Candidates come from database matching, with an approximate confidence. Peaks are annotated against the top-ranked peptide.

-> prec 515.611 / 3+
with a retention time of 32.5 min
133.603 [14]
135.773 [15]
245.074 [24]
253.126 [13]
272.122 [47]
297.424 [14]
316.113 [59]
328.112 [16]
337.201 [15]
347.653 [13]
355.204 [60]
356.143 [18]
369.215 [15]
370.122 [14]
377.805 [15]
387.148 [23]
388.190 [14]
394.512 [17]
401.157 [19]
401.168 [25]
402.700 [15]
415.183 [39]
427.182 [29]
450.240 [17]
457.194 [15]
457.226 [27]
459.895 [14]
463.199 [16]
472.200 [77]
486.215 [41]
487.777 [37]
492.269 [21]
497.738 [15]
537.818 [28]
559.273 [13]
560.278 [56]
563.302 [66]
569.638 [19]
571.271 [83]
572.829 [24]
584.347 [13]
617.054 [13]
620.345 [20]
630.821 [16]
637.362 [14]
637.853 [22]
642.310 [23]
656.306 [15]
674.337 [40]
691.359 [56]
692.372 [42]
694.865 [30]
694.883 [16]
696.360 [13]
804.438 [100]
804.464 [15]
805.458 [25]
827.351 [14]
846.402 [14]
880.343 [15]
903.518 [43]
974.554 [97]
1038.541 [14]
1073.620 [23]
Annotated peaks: 804.438: y7, 974.554: y9, 571.271: b5, 472.200: b4, 563.302: y5, 355.204: y3, 316.113: internal-DEA, 691.359: y6, 272.122: b2, 903.518: y8, 674.337: y6-NH3, 415.183: internal-DEAV, 487.777: y9^2, 694.865: y13^2, 401.168: b3, 572.829: y11^2, 245.074: internal-DE, 642.310: b6, 1073.620: y10, 492.269: y4, 637.362: y12^2
Assignment: (cam)-VDEAVAVLQAHHAK [85%]
Modified residues: carbamidomethylation on the N-terminus | Molecular formula: C67H109N21O21 | Calculated monoisotopic mass: 1543.8107 Da | Explained intensity: 55% | Bonds covered: 11 of 13 | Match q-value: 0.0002 | From protein: Polyadenylate-binding protein 4 (PABPC4, Q13310) | Residues: 616-629 | Taxon: Homo sapiens | Neutral mass: 1543.811 Da | Order not fixed by the main ion series: H12-K14

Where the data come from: Sample: Homo sapiens. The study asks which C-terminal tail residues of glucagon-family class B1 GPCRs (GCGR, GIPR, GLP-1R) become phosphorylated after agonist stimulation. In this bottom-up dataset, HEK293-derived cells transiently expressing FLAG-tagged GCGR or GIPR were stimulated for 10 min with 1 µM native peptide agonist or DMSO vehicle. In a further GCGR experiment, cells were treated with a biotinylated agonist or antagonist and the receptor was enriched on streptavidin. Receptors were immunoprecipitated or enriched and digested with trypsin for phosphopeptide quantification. Experimental condition: strain: FreeStyle 293-F; material: cells; treatment: biotinylated GCGR agonist; dose: 1 µM; time: 10 min. Digestion was done with trypsin.